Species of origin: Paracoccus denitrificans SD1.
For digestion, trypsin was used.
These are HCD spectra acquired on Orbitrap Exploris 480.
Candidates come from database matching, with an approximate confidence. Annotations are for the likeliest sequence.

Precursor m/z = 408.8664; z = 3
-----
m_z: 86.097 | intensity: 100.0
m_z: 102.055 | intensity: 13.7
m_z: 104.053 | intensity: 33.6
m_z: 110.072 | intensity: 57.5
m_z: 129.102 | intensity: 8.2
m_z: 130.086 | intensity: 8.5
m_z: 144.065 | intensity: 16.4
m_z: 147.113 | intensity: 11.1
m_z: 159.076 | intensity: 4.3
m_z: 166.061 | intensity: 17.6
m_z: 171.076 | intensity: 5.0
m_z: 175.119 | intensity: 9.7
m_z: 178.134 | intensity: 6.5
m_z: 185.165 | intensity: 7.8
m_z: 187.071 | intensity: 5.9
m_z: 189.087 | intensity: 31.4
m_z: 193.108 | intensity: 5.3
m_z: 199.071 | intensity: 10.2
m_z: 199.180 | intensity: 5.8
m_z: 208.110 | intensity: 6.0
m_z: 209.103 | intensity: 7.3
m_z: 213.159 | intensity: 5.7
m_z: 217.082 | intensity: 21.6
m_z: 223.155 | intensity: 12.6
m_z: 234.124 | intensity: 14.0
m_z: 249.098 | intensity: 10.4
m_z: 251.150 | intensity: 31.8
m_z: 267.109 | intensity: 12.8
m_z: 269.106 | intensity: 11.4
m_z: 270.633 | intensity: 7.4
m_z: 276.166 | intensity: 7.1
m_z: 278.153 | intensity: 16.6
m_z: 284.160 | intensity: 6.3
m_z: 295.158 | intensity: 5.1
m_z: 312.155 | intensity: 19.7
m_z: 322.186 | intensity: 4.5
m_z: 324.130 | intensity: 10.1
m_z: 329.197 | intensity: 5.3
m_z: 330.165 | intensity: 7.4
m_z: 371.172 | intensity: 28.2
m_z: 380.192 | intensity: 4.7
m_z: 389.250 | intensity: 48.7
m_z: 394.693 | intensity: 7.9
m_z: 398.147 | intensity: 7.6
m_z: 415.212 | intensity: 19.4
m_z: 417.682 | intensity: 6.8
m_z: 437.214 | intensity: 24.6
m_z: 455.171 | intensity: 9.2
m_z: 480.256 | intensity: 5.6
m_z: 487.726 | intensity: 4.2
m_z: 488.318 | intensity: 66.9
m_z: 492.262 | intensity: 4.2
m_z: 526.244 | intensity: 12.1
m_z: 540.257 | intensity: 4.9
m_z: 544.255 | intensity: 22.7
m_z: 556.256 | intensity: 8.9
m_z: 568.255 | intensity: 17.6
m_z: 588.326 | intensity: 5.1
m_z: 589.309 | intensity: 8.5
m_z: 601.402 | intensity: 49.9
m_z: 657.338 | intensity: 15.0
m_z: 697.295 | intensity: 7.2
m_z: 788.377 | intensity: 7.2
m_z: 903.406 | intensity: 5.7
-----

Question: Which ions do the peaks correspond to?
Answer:
147.113	y1+ +K
278.153	y2+ +M
415.212	y3+ +H
208.110	y3++
544.255	y4+ +E
657.338	y5+ +L
788.377	y6+ +M
394.693	y6++
903.406	y7+ +D
487.726	y8++ +A
556.256	y9++ +H
371.172	y9+++
251.150	b2+ +LH
322.186	b3+ +A
437.214	b4+ +D
568.255	b5+ +M
129.102	y1-H2O+
130.086	y1-NH3+
526.244	y4-H2O+
223.155	a2+
540.257	a5+
159.076	int AD-CO
187.071	int AD
209.103	int HA
249.098	int EH-H2O
267.109	int EH
269.106	int HM
324.130	int HAD
380.192	int LEH
398.147	int EHM
455.171	int HADM
86.097	immonium L/I
102.055	immonium E
104.053	immonium M
110.072	immonium H

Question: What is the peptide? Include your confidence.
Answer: LHADMLEHMK (prob. 0.99)
Probably co-isolated: DTLVLTR [z=2] - y1+ 175.119, b2+ 217.082, y2+ 276.166, b3+ 330.165, y3+ 389.250, y4+ 488.318, y5+ 601.402